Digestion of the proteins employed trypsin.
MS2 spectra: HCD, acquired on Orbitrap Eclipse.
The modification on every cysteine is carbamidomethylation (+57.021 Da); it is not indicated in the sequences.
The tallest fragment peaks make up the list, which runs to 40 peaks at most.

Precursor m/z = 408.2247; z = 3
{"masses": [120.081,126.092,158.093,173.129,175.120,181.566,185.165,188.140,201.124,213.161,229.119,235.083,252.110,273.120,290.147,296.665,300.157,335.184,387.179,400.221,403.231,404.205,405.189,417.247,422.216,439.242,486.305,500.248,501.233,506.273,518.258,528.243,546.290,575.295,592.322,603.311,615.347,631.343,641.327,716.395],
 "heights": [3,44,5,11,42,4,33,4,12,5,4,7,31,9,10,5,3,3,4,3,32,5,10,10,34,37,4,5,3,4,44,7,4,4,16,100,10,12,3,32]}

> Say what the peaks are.
175.12 y1, 290.15 y2, 403.23 y3, 518.26 y4, 631.34 y5, 252.11 b2, 422.22 b3, 592.32 b4, 296.67 b4²⁺, 158.09 y1-NH3, 273.12 y2-NH3, 500.25 y4-H2O, 501.23 y4-NH3, 235.08 b2-NH3, 404.21 b3-H2O, 405.19 b3-NH3, 575.30 b4-NH3, 201.12 LD-CO internal, 229.12 LD internal, 126.09 immonium K(ac)-NH3

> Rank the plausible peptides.
NHK[Acetyl]K[Acetyl]LDLDR
Posterior probability: 0.90
Lower-ranked matches: none in contention

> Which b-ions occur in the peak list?
b2, b3 and b4.